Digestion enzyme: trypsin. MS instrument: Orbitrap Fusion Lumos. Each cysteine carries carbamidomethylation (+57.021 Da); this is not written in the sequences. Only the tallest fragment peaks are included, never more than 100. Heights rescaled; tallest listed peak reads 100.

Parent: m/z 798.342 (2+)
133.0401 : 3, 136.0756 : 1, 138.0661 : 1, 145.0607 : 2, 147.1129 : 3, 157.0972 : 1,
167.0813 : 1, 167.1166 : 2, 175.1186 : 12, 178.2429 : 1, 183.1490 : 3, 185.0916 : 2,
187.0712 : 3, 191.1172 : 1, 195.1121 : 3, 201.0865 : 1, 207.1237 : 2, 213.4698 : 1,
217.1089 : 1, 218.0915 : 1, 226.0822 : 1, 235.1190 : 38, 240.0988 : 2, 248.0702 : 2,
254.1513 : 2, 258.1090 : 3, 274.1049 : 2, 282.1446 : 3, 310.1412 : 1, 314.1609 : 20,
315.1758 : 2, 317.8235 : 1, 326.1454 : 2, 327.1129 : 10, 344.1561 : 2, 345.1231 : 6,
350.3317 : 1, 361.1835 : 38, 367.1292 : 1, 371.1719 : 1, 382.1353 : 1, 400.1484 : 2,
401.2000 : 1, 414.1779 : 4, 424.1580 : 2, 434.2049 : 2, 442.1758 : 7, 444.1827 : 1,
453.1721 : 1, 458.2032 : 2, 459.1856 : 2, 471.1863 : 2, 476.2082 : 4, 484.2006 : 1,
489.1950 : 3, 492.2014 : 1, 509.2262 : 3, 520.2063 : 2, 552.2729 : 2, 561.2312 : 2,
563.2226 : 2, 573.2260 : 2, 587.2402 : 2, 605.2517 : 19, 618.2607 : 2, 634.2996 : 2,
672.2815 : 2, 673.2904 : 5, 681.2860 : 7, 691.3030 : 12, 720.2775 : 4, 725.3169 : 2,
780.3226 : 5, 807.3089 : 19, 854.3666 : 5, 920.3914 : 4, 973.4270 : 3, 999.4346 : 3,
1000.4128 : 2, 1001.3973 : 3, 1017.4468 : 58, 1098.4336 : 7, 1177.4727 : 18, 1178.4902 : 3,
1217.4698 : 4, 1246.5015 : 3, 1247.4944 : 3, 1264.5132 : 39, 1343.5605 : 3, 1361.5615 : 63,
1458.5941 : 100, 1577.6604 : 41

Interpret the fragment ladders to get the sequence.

With a charge of 2+, the precursor at m/z 798.342 amounts to 1594.669 Da as a neutral molecule.

y ladder as read from the C-terminus, with water plus a proton (19.018) as the base:
y1 175.1186: +156.1008 = R
y 361.1835: +186.0649 = a gap that may be W, or A + D, or E + G (this step gives no order)
y 476.2082: +115.0247 = D
y 605.2517: +129.0435 = E
y 720.2775: +115.0258 = D
y 807.3089: +87.0314 = S
y 920.3914: +113.0825 = L/I
y 1017.4468: +97.0554 = P
y 1177.4727: +160.0259 = C(+57.02)
y 1264.5132: +87.0405 = S
y 1361.5615: +97.0483 = P
Between the last y ion and the whole peptide (MH+): 234.12 = a gap that may be A + Y, or F + S, or H + P (this step gives no order)

What the steps support is [gap 234.12]PSCPLSDED[gap 186.0649]R; they leave the rest open. L is written for L/I.

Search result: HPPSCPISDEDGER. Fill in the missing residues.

- HP: calculated 234.112, observed 234.12
- GE: calculated 186.064, observed 186.0649
The peptide's calculated mass is 1594.668 Da.

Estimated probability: 0.99
Interpreted peaks:
y1 175.1186
y3 361.1835
y4 476.2082
y5 605.2517
y6 720.2775
y7 807.3089
y8 920.3914
y9 1017.4468
y9++ 509.2262
y10 1177.4727
y11 1264.5132
y12 1361.5615
y12++ 681.2860
b2 235.1190
b11++ 618.2607
y3-NH3 344.1561
y4-H2O 458.2032
y4-NH3 459.1856
y5-H2O 587.2402
y9-H2O 999.4346
y9-NH3 1000.4128
y11-H2O 1246.5015
y11-NH3 1247.4944
y12-H2O 1343.5605
y12-H2O++ 672.2815
b2-H2O 217.1089
b3-H2O 314.1609
b5-H2O 561.2312
b9-H2O 973.4270
a2 207.1237
internal-PS-CO 157.0972
internal-PS-H2O 167.0813
internal-PP-CO 167.1166
internal-PS 185.0916
internal-GE 187.0712
internal-PP 195.1121
internal-SC 248.0702
internal-PPS 282.1446
internal-PSC-H2O 327.1129
internal-PSC 345.1231
internal-CPI 371.1719
internal-PPSC 442.1758